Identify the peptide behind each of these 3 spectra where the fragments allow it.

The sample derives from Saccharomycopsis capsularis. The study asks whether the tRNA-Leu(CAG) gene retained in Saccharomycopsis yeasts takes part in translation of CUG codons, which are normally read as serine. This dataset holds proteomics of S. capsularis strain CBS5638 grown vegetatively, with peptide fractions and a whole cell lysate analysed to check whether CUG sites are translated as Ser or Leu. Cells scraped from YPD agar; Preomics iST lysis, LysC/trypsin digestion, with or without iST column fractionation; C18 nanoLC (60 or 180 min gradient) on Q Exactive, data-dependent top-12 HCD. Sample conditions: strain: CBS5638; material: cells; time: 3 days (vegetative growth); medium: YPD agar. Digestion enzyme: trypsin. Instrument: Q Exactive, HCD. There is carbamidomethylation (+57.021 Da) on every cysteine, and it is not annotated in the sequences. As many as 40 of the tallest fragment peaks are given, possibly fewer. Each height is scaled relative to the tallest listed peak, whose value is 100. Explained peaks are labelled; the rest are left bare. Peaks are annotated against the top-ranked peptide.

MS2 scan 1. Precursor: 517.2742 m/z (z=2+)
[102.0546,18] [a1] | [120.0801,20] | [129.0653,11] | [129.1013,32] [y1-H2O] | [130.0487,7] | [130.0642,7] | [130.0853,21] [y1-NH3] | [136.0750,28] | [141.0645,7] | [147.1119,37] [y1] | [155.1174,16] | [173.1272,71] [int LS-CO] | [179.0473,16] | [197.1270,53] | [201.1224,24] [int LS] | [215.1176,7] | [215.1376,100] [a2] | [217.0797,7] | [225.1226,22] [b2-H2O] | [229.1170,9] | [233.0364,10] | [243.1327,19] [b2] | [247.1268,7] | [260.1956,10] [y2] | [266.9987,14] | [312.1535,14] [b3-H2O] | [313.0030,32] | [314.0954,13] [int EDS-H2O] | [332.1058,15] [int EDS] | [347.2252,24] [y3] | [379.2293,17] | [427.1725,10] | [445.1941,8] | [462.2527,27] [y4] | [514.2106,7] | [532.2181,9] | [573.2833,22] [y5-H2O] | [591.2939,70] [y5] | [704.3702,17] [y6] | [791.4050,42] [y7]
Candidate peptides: {"ELSIEDSIK": "confident"}
Calculated mass: 1032.5339 Da | Observed mass: 1032.534 Da | Residues whose order the peaks leave open: E1-L2

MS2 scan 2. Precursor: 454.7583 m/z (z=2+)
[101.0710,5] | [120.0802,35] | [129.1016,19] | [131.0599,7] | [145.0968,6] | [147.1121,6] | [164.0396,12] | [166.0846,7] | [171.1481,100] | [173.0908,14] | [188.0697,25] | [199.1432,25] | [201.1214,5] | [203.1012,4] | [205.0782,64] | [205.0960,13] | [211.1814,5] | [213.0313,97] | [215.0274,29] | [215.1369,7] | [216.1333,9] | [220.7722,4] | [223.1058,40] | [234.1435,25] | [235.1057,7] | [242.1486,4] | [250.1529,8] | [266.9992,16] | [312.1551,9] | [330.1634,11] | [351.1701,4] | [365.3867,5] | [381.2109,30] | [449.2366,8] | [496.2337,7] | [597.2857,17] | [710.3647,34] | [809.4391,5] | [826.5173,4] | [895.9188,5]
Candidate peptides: none found
Observed mass: 907.502 Da

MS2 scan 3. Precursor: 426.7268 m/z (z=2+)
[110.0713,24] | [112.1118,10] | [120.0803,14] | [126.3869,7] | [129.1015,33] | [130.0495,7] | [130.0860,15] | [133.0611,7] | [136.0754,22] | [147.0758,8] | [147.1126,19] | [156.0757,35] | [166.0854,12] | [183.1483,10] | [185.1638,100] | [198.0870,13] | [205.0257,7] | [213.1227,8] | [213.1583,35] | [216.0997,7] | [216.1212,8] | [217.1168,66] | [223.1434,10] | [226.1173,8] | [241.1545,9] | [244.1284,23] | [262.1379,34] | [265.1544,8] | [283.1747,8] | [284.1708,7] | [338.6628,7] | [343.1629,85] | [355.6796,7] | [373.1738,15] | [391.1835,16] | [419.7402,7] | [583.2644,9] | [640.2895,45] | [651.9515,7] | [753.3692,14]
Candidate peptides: no peptide assigned
Observed mass: 851.439 Da